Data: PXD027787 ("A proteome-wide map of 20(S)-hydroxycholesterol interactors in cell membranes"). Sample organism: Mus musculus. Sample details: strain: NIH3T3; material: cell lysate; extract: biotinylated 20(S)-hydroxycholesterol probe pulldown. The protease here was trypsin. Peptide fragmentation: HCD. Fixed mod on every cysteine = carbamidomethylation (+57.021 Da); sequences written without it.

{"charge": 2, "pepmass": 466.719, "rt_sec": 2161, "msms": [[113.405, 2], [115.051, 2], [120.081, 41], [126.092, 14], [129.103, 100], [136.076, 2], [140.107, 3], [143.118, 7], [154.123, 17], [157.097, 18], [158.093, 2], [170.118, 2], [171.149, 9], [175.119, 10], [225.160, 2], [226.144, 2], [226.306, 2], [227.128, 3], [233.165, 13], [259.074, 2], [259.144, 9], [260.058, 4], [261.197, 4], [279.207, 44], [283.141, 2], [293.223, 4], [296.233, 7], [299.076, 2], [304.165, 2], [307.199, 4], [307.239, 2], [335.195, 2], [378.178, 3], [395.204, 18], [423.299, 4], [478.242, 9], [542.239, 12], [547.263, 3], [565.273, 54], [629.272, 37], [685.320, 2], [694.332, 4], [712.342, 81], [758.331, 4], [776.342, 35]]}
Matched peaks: 129.103 -> a1; 629.272 -> b5; 776.342 -> y6; 157.097 -> b1; 175.119 -> y1; 758.331 -> b6; 304.165 -> y2; 158.093 -> y1-NH3
Sequence: (carb)-LVEDEER - moderate